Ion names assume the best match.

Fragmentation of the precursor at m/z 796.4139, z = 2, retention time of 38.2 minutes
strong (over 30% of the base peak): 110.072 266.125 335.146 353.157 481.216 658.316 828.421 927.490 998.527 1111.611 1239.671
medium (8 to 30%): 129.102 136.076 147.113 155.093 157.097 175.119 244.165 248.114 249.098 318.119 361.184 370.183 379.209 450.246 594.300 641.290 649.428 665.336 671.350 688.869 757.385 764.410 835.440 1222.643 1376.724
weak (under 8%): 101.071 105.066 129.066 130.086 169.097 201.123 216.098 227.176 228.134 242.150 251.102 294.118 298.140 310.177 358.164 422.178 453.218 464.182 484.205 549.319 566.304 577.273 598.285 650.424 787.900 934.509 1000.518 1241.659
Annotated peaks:
immonium Q	101.071
immonium H	110.072
internal PA	169.097
y1+	175.119
b2+	216.098
internal QL	242.150
internal QH	266.125
internal PAE	298.140
b3-H2O+	335.146
b3+	353.157
y3+	361.184
internal HQL	379.209
internal HQLA	450.246
a4+	453.218
b4+	481.216
internal PAEGE	484.205
a5+	566.304
b5-NH3+	577.273
b5+	594.300
y6-NH3+	641.290
y6+	658.316
b6+	665.336
y13++	688.869
y7+	757.385
b7+	764.410
p-NH3++	787.900
y8+	828.421
b8+	835.440
y9+	927.490
b9+	934.509
y10+	998.527
y11+	1111.611
y12-NH3+	1222.643
y12+	1239.671
y13+	1376.724
Rank 1: SQHQLAVAVPAEGER 99%
Modifications: none | Formula: C67H110N22O23 | Theoretical neutral mass: 1590.8114 Da | Precursor error: +1.1 ppm | Cleavages seen: 10 of 14 | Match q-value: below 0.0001 | Measured neutral mass: 1590.813 Da | Stretches of unproven order: S1-Q2, P10-E12, G13-E14

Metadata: The sample was sourced from Drosophila melanogaster. The proteins were cleaved with trypsin. Fragmentation: HCD; instrument: Q Exactive.